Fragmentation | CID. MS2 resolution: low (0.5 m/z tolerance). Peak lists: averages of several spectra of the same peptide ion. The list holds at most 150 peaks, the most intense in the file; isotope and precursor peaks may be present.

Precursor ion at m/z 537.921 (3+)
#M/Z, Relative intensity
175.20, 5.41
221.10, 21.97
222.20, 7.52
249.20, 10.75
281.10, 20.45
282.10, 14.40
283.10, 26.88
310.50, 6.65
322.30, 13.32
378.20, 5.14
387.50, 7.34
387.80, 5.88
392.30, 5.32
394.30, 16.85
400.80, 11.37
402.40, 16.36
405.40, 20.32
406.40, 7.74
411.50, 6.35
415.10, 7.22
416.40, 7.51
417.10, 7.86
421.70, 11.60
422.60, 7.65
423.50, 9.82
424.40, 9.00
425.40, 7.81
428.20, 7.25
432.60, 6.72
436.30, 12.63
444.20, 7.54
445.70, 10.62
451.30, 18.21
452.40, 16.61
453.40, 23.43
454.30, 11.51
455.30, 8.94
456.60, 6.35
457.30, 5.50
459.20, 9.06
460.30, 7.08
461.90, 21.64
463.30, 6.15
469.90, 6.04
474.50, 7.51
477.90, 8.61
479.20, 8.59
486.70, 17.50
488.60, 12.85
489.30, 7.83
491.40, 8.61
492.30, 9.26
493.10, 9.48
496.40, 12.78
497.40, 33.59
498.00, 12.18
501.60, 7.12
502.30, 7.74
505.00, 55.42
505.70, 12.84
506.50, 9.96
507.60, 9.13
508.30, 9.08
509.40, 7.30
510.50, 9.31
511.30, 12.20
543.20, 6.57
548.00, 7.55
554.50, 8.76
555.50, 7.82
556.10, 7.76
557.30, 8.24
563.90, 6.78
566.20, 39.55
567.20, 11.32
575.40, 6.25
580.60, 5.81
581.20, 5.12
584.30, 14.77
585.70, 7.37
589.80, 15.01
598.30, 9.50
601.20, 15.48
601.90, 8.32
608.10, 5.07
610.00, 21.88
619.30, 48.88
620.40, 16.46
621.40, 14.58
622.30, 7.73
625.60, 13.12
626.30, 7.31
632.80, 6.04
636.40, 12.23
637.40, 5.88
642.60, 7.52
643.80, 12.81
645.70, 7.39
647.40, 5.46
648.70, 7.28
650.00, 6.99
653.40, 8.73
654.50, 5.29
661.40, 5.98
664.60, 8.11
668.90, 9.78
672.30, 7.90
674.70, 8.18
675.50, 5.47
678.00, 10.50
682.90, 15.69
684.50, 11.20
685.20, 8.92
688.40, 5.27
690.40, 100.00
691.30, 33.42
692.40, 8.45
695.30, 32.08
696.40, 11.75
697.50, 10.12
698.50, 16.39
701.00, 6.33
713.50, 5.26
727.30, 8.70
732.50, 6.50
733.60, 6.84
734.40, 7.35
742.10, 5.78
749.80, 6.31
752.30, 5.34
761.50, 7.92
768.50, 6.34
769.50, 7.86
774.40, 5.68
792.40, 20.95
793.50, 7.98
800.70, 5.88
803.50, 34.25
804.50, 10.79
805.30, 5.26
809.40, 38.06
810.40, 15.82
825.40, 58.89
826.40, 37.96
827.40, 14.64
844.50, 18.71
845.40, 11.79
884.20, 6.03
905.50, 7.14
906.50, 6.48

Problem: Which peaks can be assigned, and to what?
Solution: y1 = 175.20, y2 = 322.30, b3 = 394.30, b8²⁺ = 402.40, y3 = 451.30, y7²⁺ = 461.90, y8²⁺ = 497.40, y4 = 566.20, y4 13C = 567.20, y11²⁺ = 610.00, b6 = 619.30, b6 13C = 620.40, b7 = 690.40, b7 13C = 691.30, y5 = 695.30, y5 13C = 696.40, y6-NH3 = 792.40, y6-NH3 13C = 793.50, b8 = 803.50, b8 13C = 804.50, y6 = 809.40, y6 13C = 810.40

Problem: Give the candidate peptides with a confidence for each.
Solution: FVM(ox)PGAALNEDEFR, probability 0.99

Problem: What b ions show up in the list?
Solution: b3, b6, b7 and b8.